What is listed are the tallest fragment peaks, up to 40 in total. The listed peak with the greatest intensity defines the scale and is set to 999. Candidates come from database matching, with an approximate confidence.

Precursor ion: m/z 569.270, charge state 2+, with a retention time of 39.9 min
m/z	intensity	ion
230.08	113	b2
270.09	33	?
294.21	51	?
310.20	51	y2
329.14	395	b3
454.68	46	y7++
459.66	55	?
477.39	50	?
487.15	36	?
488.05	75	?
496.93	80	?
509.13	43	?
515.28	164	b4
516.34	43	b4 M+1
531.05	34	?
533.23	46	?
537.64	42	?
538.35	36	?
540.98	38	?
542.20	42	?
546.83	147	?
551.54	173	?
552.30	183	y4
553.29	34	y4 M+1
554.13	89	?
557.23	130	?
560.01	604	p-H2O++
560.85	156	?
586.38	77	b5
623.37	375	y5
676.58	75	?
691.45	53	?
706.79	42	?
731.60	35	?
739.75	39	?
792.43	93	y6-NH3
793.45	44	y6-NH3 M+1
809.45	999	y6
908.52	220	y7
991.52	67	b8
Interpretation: NDVWANQYK, 0.99
PTMs: none
Matched intensity: 69%
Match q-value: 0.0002
Protein match: NADH-dependent flavin oxidoreductase (NWMN_0826, A0A0H3KBS1)
Stretches of unproven order: N1-D2, N6-Q7

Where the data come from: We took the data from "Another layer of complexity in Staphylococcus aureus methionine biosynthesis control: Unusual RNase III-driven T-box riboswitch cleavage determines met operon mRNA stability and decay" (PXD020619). Origin (species): Staphylococcus aureus subsp. aureus str. Newman. Digestion was done with trypsin. Dissociation method: CID. Low-resolution MS/MS; allow 0.5 m/z on fragment masses.